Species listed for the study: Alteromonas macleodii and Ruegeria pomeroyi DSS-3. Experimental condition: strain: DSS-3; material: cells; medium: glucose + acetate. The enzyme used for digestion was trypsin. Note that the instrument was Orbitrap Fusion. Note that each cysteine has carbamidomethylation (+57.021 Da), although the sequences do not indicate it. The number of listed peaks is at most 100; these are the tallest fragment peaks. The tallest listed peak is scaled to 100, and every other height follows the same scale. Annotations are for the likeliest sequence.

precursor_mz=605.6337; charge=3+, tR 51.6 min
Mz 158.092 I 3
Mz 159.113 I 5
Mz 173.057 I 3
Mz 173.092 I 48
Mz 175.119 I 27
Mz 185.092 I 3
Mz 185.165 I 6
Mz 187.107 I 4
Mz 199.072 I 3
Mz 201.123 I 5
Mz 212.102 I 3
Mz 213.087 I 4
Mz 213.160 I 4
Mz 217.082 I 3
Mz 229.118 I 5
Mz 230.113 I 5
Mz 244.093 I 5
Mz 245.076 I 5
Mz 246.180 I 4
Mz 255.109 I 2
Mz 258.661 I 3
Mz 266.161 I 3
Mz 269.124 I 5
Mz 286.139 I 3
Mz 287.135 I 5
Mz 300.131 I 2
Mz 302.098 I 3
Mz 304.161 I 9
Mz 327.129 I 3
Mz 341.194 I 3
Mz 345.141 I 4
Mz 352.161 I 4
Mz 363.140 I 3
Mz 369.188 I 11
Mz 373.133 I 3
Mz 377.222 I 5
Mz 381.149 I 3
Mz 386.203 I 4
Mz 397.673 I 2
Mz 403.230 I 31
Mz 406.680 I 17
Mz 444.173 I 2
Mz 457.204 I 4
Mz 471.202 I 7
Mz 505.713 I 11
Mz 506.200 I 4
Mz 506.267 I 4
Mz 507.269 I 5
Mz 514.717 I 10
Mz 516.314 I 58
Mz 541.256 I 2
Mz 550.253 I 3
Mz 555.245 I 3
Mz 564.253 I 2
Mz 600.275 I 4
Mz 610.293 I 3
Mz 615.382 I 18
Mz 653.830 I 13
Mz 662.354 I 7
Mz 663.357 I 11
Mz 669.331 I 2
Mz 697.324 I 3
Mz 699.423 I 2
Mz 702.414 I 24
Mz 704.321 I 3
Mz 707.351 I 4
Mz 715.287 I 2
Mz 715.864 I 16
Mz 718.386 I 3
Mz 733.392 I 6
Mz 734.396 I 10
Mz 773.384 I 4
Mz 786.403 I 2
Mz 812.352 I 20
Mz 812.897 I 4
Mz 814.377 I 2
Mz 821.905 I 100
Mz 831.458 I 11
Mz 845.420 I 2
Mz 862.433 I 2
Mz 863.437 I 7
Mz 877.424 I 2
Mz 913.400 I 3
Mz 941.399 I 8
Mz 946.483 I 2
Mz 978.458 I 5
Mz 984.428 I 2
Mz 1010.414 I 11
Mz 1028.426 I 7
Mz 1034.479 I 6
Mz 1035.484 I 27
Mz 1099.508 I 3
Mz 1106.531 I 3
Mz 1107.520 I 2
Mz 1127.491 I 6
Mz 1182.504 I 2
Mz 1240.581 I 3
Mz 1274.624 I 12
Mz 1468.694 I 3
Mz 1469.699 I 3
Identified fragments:
- y1 +R, 175.119
- y2 +E, 304.161
- y3 +V, 403.230
- y4 +I, 516.314
- y4²⁺, 258.661
- y5 +V, 615.382
- y6 +S, 702.414
- y7 +E, 831.458
- y8 +D, 946.483
- y12, 1274.624
- y13²⁺ +R, 715.864
- y14²⁺ +D, 773.384
- y15²⁺ +P, 821.905
- b2 +AT, 173.092
- y1-NH3, 158.092
- y2-NH3, 287.135
- y3-NH3, 386.203
- y15-H2O²⁺, 812.897
- b7-H2O, 707.351
- b12-H2O, 1182.504
- internal-SV-CO, 159.113
- internal-PS, 185.092
- internal-VI-CO, 185.165
- internal-SV, 187.107
- internal-ES-H2O, 199.072
- internal-VE-CO, 201.123
- internal-PD, 213.087
- internal-VI, 213.160
- internal-ES, 217.082
- internal-VE, 229.118
- internal-DE, 245.076
- internal-RPS, 341.194
- internal-PDR, 369.188
- internal-PSGSD, 444.173
- internal-PDRPSG, 610.293
First choice: ATPDRPSGSDESVIVER (0.99)
Chemical formula: C74H123N23O30
Calculated monoisotopic mass: 1813.8806 Da
Error: -0.7 ppm
Intensity explained: 57%
Cleavages seen: 12 of 16